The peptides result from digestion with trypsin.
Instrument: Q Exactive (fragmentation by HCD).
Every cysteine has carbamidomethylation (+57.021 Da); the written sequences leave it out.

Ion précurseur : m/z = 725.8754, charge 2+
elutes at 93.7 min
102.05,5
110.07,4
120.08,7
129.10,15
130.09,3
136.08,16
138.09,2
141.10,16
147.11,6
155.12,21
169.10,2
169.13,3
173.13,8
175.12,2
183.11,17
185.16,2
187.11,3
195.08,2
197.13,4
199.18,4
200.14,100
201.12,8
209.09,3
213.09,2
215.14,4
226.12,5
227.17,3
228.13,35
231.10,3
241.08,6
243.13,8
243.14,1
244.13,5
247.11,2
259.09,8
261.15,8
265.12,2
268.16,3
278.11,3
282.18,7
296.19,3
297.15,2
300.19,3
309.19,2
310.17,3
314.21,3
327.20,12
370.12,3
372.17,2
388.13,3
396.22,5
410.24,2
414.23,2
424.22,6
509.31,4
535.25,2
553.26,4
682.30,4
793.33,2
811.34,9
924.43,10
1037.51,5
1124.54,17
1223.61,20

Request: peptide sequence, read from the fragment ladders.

For precursor m/z 725.8754 and charge 2+: neutral mass 1449.736 Da.

The y ladder begins at 19.018 (water plus a proton) and is read from the C-terminus:
y1 147.11: +128.09 = K
y2 261.15: +114.04 = N
y3 424.22: +163.07 = Y
y4 553.26: +129.04 = E
y5 682.30: +129.04 = E
y6 811.34: +129.04 = E
y7 924.43: +113.09 = L/I
y8 1037.51: +113.08 = L/I
y9 1124.54: +87.03 = S
y10 1223.61: +99.07 = V
MH+ minus the last y ion: 227.13 = maybe A + R, or L/I + N, or Q + V; order not shown

b series, read from the N-terminus, beginning at a proton (1.007):
b2 228.13: +227.12 = maybe A + R, or L/I + N, or Q + V; order not shown
b3 327.20: +99.07 = V
b4 414.23: +87.03 = S

These steps get as far as <227.12>VSLLEEEYNK, leaving the gaps open. L is written for L/I.

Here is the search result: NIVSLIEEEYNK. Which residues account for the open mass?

- NI: calculated 227.127, observed 227.12
Total: 1449.735 Da calculated, 1449.736 Da from the precursor.

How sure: 0.99
Explained peaks: 200.14 a2 | 228.13 b2 | 1223.61 y10 | 1124.54 y9 | 183.11 internal SL-18 | 136.08 immonium Y | 129.10 y1-18 | 327.20 b3 | 924.43 y7 | 811.34 y6 | 261.15 y2 | 201.12 internal SL | 173.13 internal SL-28 | 243.13 internal IE | 259.09 internal EE | 282.18 internal IVS-18 | 241.08 internal EE-18 | 424.22 y3 | 147.11 y1 | 102.05 immonium E | 244.13 y2-17 | 396.22 b4-18 | 1037.51 y8 | 509.31 b5-18 | 199.18 internal LI-28 | 215.14 internal IE-28 | 682.30 y5 | 553.26 y4 | 187.11 internal VS | 388.13 internal EEE | 370.12 internal EEE-18 | 227.17 internal LI | 300.19 internal IVS | 296.19 internal SLI-18 | 314.21 internal SLI | 278.11 internal YN | 231.10 internal EE-28 | 310.17 b3-17 | 130.09 y1-17 | 372.17 internal IEE | 169.10 internal VS-18 | 309.19 b3-18 | 535.25 y4-18 | 414.23 b4 | 793.33 y6-18 | 243.14 y2-18